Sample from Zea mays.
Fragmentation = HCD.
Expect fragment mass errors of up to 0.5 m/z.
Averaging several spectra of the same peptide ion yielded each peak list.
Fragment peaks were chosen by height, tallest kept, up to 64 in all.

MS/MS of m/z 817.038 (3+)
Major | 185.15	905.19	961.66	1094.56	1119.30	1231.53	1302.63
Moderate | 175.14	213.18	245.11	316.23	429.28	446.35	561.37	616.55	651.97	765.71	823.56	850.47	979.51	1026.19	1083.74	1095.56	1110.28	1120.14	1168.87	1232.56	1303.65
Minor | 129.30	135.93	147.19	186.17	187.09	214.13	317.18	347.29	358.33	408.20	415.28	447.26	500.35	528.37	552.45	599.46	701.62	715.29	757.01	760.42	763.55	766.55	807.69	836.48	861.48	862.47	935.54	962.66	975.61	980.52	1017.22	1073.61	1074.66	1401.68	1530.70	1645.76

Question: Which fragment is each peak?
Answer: 175.14 [y1] | 347.29 [y3] | 446.35 [y4] | 561.37 [y5] | 763.55 [y7] | 850.47 [y8] | 979.51 [y9] | 1094.56 [y10] | 1231.53 [y11] | 616.55 [y11^2] | 1302.63 [y12] | 651.97 [y12^2] | 1401.68 [y13] | 701.62 [y13^2] | 1530.70 [y14] | 765.71 [y14^2] | 1645.76 [y15] | 823.56 [y15^2] | 905.19 [y16^2] | 961.66 [y17^2] | 1026.19 [y18^2] | 1083.74 [y19^2] | 1119.30 [y20^2] | 1168.87 [y21^2] | 213.18 [b2] | 528.37 [b5] | 429.28 [y4-17] | 757.01 [y14-18^2] | 1017.22 [y18-18^2] | 1074.66 [y19-18^2] | 1110.28 [y20-18^2] | 185.15 [a2] | 500.35 [a5] | 447.26 [y4 isotope] | 980.52 [y9 isotope] | 1095.56 [y10 isotope] | 1232.56 [y11 isotope] | 1303.65 [y12 isotope]

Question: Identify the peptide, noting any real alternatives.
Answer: IVADEIYDEVAHDESSDDVTAR
Conf.: 99%

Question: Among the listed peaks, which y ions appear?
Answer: y1, y3, y4, y5, y7, y8, y9, y10, y11, y12, y13, y14, y15, y16, y17, y18, y19, y20 and y21.

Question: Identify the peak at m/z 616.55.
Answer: Assignment for m/z 616.55: y11^2, i.e. the last 11 residues (HDESSDDVTAR), charge 2+.